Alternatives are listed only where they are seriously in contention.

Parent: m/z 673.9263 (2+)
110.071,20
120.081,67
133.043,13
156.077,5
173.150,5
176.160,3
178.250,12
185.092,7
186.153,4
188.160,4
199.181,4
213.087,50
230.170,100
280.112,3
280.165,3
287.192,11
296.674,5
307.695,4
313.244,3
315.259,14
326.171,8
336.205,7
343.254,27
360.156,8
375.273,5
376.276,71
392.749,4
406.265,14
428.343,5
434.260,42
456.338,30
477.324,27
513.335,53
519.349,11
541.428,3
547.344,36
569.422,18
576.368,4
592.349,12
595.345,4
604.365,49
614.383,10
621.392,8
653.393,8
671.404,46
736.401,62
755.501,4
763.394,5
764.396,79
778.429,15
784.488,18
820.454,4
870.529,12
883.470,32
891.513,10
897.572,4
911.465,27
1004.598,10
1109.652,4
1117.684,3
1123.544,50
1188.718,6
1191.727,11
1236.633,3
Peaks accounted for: 230.170 (intact tag), 315.259 (a1), 343.254 (b1), 376.276 (y1), 428.343 (a2), 456.338 (b2), 477.324 (y2), 541.428 (a3), 569.422 (b3), 592.349 (y3), 755.501 (b4), 778.429 (y4), 870.529 (b5), 891.513 (y5), 1004.598 (y6)
Top hit: (+229.16)-LLLWDTK(+229.16) [secure, 99%]
Monoisotopic mass: 1345.8375 Da
Precursor error: +0.4 ppm
Explained intensity: 30%
Cleavages seen: 6 of 6
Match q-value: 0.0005
Source protein: WD repeat-containing protein 91 (WDR91, A4D1P6)
Residues: 542-548
Organism: Homo sapiens

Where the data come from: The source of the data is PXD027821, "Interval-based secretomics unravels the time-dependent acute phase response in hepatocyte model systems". Sample species: Homo sapiens. Digested with trypsin. Data were collected on Q Exactive.